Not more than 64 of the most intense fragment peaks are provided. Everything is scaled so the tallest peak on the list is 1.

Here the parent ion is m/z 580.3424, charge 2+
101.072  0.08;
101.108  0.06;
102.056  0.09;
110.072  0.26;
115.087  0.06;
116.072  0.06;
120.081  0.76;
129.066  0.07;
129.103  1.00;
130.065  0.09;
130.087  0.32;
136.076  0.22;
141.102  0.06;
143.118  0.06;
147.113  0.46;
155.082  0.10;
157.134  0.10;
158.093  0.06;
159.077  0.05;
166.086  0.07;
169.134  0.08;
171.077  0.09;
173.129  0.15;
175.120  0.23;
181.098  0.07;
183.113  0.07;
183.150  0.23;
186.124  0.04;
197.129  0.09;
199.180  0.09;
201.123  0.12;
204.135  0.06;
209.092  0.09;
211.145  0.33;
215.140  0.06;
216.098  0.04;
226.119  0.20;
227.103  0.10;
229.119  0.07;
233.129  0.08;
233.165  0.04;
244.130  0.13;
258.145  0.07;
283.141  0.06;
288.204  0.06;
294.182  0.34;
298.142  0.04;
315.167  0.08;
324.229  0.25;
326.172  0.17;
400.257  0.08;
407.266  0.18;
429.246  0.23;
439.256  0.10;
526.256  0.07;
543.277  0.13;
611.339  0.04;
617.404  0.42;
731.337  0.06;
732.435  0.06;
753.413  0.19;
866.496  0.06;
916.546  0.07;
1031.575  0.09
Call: KDAIDPLLFK (99%)
Monoisotopic mass: 1158.6649 Da
Matched intensity: 64%
Bonds covered: 8 of 9
Observed mass: 1158.670 Da
Annotated peaks:
* 101.11 = a1+
* 120.08 = imm F
* 129.10 = y1-H2O+
* 130.09 = y1-NH3+
* 147.11 = y1+
* 183.15 = PL-CO internal
* 201.12 = ID-CO internal
* 211.15 = PL internal
* 226.12 = b2-H2O+
* 227.10 = b2-NH3+
* 229.12 = ID internal
* 244.13 = b2+
* 294.18 = y2+
* 298.14 = b3-NH3+
* 315.17 = b3+
* 324.23 = PLL internal
* 326.17 = IDP internal
* 407.27 = y3+
* 439.26 = IDPL internal
* 526.26 = b5-NH3+
* 543.28 = b5+
* 617.40 = y5+
* 732.44 = y6+
* 753.41 = b7+
* 866.50 = b8+
* 916.55 = y8+
* 1031.58 = y9+

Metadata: Sample origin: Homo sapiens. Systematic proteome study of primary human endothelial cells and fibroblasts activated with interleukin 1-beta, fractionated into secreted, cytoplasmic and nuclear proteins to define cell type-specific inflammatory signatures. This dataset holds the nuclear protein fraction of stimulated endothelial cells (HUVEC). Experimental condition: strain: HUVEC (primary human umbilical vein endothelial cells); material: endothelial cells; treatment: interleukin 1-beta; extract: nuclear protein fraction; method: label-free DDA, Q Exactive. The protein sample was treated with trypsin for digestion. Fragmentation by HCD.